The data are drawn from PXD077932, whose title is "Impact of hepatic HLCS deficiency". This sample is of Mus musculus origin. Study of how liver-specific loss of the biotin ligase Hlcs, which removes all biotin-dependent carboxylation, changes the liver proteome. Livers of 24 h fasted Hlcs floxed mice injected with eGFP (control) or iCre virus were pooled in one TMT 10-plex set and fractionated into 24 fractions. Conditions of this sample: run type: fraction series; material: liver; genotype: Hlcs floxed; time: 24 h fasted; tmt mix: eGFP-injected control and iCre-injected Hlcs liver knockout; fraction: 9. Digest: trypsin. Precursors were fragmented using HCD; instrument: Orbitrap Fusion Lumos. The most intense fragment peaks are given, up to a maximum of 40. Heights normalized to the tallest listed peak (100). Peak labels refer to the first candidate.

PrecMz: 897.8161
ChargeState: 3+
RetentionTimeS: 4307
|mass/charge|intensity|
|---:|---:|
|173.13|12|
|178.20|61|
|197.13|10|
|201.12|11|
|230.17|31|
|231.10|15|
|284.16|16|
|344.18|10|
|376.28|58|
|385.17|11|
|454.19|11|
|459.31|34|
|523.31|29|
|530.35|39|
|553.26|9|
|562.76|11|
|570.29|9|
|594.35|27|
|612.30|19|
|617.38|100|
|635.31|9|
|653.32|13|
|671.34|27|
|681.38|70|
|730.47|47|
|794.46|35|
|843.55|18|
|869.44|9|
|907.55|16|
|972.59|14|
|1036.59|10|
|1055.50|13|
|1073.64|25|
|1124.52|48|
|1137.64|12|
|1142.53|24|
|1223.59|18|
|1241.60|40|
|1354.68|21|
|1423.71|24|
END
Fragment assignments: [(376.28, "y1"), (523.31, "y2"), (594.35, "y3"), (681.38, "y4"), (794.46, "y5"), (907.55, "y6"), (1036.59, "y7"), (1137.64, "y8"), (570.29, "b6"), (671.34, "b7"), (869.44, "b9"), (1055.50, "b11"), (1142.53, "b12"), (1241.60, "b13"), (1354.68, "b14"), (459.31, "y2-CH4SO"), (530.35, "y3-CH4SO"), (617.38, "y4-CH4SO"), (730.47, "y5-CH4SO"), (843.55, "y6-CH4SO"), (972.59, "y7-CH4SO"), (1073.64, "y8-CH4SO"), (553.26, "b6-NH3"), (653.32, "b7-H2O"), (1124.52, "b12-H2O"), (1223.59, "b13-H2O"), (1423.71, "b15-H2O"), (173.13, "int(IS-CO)"), (201.12, "int(IS)"), (231.10, "int(TE)"), (344.18, "int(ITE)"), (385.17, "int(PTGE)"), (230.17, "tag ion")]
Best match: LGPSQSTPTGESVISITELISAM[Oxidation]K[TMT6plex] (99%)
Modifications: oxidation on M23 and a TMT 6/10/11-plex tag on K24
Elemental formula: C113[13C]4H200N27[15N]O41S
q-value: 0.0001
Protein match: Mitochondrial proton/calcium exchanger protein (Letm1, Q9Z2I0)
Taxon: Mus musculus